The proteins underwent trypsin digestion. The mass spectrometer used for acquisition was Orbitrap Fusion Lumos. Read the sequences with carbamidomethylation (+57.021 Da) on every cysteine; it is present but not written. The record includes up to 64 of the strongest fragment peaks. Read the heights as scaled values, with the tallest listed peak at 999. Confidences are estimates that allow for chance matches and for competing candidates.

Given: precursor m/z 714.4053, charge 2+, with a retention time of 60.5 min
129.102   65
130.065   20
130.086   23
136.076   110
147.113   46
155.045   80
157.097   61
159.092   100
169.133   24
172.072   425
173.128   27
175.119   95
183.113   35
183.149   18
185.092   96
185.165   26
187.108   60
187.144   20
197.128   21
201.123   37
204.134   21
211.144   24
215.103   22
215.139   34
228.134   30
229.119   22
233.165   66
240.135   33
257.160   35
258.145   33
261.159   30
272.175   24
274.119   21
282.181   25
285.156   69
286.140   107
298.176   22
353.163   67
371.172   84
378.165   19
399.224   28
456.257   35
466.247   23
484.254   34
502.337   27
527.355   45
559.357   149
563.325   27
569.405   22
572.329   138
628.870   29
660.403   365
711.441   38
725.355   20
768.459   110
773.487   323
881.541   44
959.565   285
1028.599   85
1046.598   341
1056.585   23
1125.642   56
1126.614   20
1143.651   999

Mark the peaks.
1143.651 y10
172.072 b2
660.403 y6
1046.598 y9
773.487 y7
959.565 y8
559.357 y5
572.329 y10++
159.092 imm. W
185.092 internal PS
175.119 y1
371.172 internal PSW
155.045 b2-NH3
285.156 b3
353.163 internal PSW-H2O
157.097 internal PS-CO
1125.642 y10-H2O
257.160 a3
484.254 internal IPSW
215.139 internal LT
228.134 internal NI
628.870 y11++
502.337 y4
563.325 y10-H2O++
211.144 internal IP
298.176 internal IPS
197.128 internal LT-H2O
274.119 internal SW
1126.614 y10-NH3
187.144 internal LT-CO
183.149 internal IP-CO

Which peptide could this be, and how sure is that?
GNIPSWLTGTLIR
Probability: 0.99
Competing matches: n/a

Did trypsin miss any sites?
There are none.

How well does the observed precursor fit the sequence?
m/z calculated: 714.4039. Resulting error: +2.0 ppm.

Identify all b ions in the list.
b2 and b3.

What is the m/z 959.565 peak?
Ion y8 is the peak at m/z 959.565: the last 8 residues (WLTGTLIR), charge 1+.